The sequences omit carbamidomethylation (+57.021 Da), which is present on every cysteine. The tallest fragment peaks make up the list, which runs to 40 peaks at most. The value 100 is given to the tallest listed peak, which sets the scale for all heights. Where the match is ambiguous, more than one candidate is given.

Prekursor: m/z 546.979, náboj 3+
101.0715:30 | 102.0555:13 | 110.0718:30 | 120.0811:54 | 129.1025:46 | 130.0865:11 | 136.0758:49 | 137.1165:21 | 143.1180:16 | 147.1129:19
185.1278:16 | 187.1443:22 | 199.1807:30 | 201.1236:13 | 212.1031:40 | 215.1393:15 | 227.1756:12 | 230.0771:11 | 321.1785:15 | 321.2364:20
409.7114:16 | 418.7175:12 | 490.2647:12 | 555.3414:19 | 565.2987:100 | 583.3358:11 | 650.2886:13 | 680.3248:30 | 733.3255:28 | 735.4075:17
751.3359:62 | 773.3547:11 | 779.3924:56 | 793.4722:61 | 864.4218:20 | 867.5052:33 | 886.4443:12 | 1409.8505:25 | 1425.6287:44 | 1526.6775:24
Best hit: K(+8.01)YAALYQPLFDK(+8.01)R(+10.01) [0.80]
Fragment annotation: {"793.4722": "y6", "120.0811": "immonium F", "136.0758": "immonium Y", "101.0715": "immonium Q", "321.2364": "y2", "555.3414": "b5", "185.1278": "y1", "583.3358": "y4"}

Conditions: Source organism: Gallus gallus. Mitotic chromosome scaffolds isolated from SILAC-labelled cells with SMC2 on or off, mixed, digested and analysed by LC-MS/MS with HCD on an LTQ Orbitrap Velos. Conditions of this sample: material: mitotic chromosome scaffold; silac mix: SMC2 on versus SMC2 off. The proteins underwent trypsin digestion. Analysis was carried out on LTQ Orbitrap Velos.